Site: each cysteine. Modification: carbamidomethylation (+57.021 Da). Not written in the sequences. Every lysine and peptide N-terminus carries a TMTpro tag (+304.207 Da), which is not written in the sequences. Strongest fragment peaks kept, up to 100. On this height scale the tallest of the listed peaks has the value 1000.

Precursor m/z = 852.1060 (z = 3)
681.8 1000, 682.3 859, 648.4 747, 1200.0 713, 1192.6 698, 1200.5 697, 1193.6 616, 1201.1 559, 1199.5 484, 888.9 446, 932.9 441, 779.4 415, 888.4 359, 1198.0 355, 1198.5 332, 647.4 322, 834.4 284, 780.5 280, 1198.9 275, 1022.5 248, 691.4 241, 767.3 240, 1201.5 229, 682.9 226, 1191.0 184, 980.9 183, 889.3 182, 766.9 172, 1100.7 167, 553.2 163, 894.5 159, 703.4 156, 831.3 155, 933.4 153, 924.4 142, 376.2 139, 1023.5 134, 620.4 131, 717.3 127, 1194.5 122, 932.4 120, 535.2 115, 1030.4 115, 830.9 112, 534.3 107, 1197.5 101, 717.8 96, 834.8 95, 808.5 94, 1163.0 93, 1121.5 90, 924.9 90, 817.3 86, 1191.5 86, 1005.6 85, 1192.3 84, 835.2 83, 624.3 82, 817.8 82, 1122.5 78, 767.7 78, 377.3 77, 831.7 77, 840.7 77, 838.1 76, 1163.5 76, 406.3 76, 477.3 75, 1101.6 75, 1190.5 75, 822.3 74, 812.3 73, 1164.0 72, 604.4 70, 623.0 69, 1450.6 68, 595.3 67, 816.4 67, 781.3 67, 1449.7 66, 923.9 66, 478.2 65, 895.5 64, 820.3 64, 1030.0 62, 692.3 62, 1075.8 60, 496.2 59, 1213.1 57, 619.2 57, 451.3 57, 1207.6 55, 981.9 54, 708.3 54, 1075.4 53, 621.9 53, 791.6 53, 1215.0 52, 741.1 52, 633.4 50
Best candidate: TLGDREEAADAVQDALVSAYR
Estimated confidence: 99%
Theoretical neutral mass: 2553.2995 Da
Explained intensity: 35%
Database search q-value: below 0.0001
Protein match: RNA polymerase sigma-70 factor (KY5_4051, A0A291QBI9)
Position in protein: 44-64
Measured neutral mass: 2553.296 Da
Order taken from the database: L2-D4, R5-E7, A15-L16, S18-Y20
Interpreted peaks:
406.3  b1
496.2  y4
553.2  b7(2+)
595.3  y5
624.3  b9(2+)
681.8  b10(2+)
691.4  b4
692.3  b4+i
717.8  b11(2+)
767.3  b12(2+)
779.4  y7
831.3  b13(2+)
888.9  b14(2+)
894.5  y8
895.5  y8+i
932.9  y17(2+)
980.9  b16(2+) or y18-H2O(2+)
1005.6  y9-NH3
1022.5  y9
1023.5  y9+i
1030.4  b17(2+)
1121.5  y10
1122.5  y10+i
1191.0  b20(2+)
1192.6  y11
1193.6  y11+i
1449.7  y14
1450.6  y14+i

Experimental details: The sample derives from Streptomyces formicae. Proteins were cut into peptides with trypsin. Mass spectrometer: Orbitrap Eclipse. Fragmentation method: CID. Fragment tolerance: 0.5 m/z.